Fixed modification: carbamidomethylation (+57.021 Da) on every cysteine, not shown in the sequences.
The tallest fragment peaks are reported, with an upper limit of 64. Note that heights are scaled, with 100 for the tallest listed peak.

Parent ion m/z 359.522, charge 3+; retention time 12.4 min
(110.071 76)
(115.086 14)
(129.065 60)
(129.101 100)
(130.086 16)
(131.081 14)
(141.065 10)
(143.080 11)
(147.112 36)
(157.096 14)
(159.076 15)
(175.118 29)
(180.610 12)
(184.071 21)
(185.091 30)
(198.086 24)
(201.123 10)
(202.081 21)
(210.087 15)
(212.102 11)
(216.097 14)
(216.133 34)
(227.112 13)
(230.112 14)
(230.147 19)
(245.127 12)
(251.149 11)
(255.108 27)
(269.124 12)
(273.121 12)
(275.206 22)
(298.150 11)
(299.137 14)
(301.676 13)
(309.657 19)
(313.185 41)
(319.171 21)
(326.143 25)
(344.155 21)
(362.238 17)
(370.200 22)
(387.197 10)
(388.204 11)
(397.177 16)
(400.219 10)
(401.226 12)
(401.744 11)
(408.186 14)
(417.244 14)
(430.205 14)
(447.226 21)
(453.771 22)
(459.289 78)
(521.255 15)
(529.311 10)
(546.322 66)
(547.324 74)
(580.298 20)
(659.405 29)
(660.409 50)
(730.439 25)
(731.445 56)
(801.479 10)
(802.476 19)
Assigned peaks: {"y1": 175.118, "y3": 319.171, "y4": 447.226, "b2": 251.149, "b3": 388.204, "y4-NH3": 430.205, "b3-H2O": 370.200, "imm H": 110.071}
Top hit: HLHEIQSGR, probability 0.90
Formula: C45H73N17O14
Intensity explained: 13%
Bonds covered: 5 of 8
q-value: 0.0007
Species: Homo sapiens
Stretches of unproven order: H1-L2, E4-I5, S7-G8
Probably mixed in: AGGSAALSPSKK (3+), giving b2 129.065, y1 147.112, y2 275.206, b5 344.155, y3 362.238, y4 459.289, y5 546.322, y6 659.405, y7 730.439, y8 801.479

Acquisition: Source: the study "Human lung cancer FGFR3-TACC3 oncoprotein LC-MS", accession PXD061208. Sample from Homo sapiens. Recorded for this sample: strain: A549; material: cell lysate immunoprecipitate; extract: anti-FLAG immunoprecipitation. Digestion: trypsin. Peptides were fragmented with HCD and the spectra were recorded on Orbitrap Exploris 480.